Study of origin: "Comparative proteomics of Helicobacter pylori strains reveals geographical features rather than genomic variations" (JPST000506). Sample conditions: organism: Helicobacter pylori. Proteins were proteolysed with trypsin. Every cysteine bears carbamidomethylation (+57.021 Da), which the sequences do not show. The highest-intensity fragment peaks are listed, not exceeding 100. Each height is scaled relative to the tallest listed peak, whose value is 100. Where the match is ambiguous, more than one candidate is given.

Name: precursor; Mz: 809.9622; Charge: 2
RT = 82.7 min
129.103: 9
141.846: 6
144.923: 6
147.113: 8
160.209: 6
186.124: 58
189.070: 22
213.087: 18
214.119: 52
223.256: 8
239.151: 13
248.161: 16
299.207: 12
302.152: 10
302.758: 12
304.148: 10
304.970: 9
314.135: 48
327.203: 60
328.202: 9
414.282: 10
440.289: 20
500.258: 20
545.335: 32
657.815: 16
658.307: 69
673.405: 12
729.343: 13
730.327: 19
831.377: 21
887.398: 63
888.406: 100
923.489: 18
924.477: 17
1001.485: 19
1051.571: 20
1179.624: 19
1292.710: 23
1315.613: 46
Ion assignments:
- 129.103: y_1-H2O
- 147.113: y_1
- 186.124: a_2
- 214.119: b_2
- 248.161: y_2
- 299.207: a_3
- 327.203: b_3
- 440.289: b_4
- 545.335: y_5
- 923.489: y_9
- 1051.571: y_10
- 1179.624: y_11
- 1292.710: y_12
Hits:
1. NVLIQKSYGAPSITK (0.99)
Calculated monoisotopic mass: 1617.9090 Da | Intensity explained: 36% | Cleavages seen: 8 of 14 | Source protein: Chaperonin GroEL (groEL, P42383) | Species: Helicobacter pylori | Observed mass: 1617.910 Da